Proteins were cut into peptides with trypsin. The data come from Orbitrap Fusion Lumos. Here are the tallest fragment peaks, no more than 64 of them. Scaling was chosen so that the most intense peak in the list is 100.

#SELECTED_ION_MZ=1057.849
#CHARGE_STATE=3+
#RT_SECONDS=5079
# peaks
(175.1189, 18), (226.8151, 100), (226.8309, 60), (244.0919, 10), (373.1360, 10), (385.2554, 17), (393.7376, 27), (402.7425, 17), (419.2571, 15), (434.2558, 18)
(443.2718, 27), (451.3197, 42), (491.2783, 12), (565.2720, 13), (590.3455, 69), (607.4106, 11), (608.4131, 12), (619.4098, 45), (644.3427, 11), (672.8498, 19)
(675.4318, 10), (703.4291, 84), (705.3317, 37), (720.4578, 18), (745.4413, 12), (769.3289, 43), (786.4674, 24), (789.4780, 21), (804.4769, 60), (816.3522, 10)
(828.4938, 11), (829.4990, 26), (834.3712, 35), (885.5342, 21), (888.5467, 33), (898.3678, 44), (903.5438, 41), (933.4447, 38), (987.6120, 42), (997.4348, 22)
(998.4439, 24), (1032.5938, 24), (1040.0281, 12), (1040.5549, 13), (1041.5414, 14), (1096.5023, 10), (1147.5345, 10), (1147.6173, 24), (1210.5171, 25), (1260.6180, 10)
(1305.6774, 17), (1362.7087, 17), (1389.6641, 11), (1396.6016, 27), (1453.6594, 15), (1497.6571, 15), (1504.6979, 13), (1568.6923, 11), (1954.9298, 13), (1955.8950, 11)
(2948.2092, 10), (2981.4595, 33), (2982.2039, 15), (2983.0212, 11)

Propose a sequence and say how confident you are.
  (tmtpro)-EGVITVEDGTGLQDELDVVEGM(ox)QFDR	very high, 99%

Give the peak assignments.
175.1189 (y1 +R) | 565.2720 (y4 +QFD) | 769.3289 (y6 +GM(ox)) | 898.3678 (y7 +E) | 997.4348 (y8 +V) | 1096.5023 (y9 +V) | 1453.6594 (y12 +ELD) | 1568.6923 (y13 +D) | 434.2558 (b1 +(tmtpro)-E) | 491.2783 (b2 +G) | 590.3455 (b3 +V) | 703.4291 (b4 +I) | 804.4769 (b5 +T) | 903.5438 (b6 +V) | 1032.5938 (b7 +E) | 1147.6173 (b8 +D) | 1305.6774 (b10 +GT) | 1362.7087 (b11 +G) | 705.3317 (y6-CH4SO) | 834.3712 (y7-CH4SO) | 933.4447 (y8-CH4SO) | 1147.5345 (y10-CH4SO) | 1260.6180 (y11-CH4SO) | 1389.6641 (y12-CH4SO) | 1504.6979 (y13-CH4SO) | 786.4674 (b5-H2O) | 885.5342 (b6-H2O) | 675.4318 (a4) | 373.1360 (internal QDE) | 998.4439 (y8 M+1)

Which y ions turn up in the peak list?
y1, y4, y6, y7, y8, y9, y12 and y13.